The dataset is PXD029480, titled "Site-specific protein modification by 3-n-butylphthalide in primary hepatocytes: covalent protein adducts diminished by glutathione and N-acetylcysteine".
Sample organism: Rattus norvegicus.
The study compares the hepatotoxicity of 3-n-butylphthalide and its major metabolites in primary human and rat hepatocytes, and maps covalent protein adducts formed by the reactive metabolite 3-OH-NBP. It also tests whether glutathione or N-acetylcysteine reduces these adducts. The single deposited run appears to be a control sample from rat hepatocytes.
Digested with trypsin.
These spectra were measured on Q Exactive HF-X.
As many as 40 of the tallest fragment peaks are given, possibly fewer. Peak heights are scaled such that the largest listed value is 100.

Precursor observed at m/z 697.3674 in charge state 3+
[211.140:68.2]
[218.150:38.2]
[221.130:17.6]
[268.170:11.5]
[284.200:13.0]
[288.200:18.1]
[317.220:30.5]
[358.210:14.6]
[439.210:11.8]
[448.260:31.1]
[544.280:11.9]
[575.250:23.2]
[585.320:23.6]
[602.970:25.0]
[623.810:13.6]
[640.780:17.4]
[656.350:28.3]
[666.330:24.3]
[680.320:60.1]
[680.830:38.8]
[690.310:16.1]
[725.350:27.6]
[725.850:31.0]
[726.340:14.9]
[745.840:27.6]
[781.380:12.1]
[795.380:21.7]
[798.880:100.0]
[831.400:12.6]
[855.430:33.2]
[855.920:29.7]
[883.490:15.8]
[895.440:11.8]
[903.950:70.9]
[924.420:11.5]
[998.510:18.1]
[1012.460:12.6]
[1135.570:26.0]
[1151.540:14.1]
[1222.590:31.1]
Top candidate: IGIPLFGEQHDNIAHMVAK
Confidence: very strong, 99%
Could also be: none in contention
PTMs: none; Chemical formula: C94H148N26O26S; Monoisotopic mass: 2089.0779 Da; Intensity explained: 53%; Cleavages seen: 12 of 18; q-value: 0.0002; From protein: UDP-glucuronosyltransferase (Ugt2b35, F7FMW8); Residues the ladder does not order: I1-I3, G7-Q9, N12-I13, A18-K19
Peak identities: 798.880 = y14^2; 903.950 = y16^2; 218.150 = y2; 855.430 = y15^2; 448.260 = y4; 725.850 = y13^2 iso1; 317.220 = y3; 656.350 = y6; 725.350 = y13^2; 1135.570 = y10; 602.970 = y16^3; 585.320 = y5; 998.510 = y9; 883.490 = y8; 623.810 = y11-NH3^2; 284.200 = b3; 544.280 = int. PLFGE; 439.210 = int. AHMV; 895.440 = y16-NH3^2